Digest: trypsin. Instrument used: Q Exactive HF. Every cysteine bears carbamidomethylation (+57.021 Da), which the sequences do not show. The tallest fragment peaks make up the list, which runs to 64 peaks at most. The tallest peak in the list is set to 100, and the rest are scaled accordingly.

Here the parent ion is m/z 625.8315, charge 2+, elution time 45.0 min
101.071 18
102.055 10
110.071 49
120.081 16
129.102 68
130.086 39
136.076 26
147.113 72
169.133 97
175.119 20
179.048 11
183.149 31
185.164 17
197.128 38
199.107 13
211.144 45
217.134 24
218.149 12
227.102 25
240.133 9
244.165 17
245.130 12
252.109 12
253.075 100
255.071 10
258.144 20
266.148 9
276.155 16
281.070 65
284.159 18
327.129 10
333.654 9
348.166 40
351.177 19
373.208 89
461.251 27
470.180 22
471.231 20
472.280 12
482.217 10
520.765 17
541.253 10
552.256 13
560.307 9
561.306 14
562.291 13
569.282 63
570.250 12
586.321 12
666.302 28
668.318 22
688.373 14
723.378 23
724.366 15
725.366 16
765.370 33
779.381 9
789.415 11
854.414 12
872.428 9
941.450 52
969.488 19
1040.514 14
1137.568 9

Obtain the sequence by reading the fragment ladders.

The 2+ precursor at m/z 625.8315 corresponds to a neutral mass of 1249.648 Da.

y-ion series, C-terminus onward, starting at 19.018 (water plus a proton):
y1 147.113: +128.095 = K
y2 276.155: +129.042 = E
y3 373.208: +97.053 = P
y4 472.280: +99.072 = V
y5 586.321: +114.041 = N
y6 723.378: +137.057 = H
y7 854.414: +131.036 = M
y8 941.450: +87.036 = S
y9 1040.514: +99.064 = V
y10 1137.568: +97.054 = P
Between the last y ion and the whole peptide (MH+): 113.09 = L/I

The b series goes from the N-terminus, and its starting value is a proton (1.007):
b2 211.144: +210.137 = perhaps L/I + P (order unknown)
b(n) 779.381: +568.237 = a gap that this step does not resolve

The match is the peptide IPVSMHNVPEK. Its calculated mass is 1249.649 Da. The masses do not tell L from I, so that choice is not read from the ladders.

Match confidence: 0.99
Peak annotations: 102.055: imm E; 110.071: imm H; 129.102: y1-H2O+; 130.086: y1-NH3+; 147.113: y1+; 183.149: a2+; 211.144: b2+; 258.144: y2-H2O+; 266.148: internal-PVS-H2O; 276.155: y2+; 284.159: internal-PVS; 351.177: internal-HNV; 373.208: y3+; 470.180: internal-SMHN; 471.231: y8++; 472.280: y4+; 482.217: internal-MHNV; 520.765: y9++; 552.256: internal-PVSMH; 569.282: y10++; 586.321: y5+; 666.302: internal-PVSMHN; 723.378: y6+; 779.381: b7+; 854.414: y7+; 941.450: y8+; 1040.514: y9+; 1137.568: y10+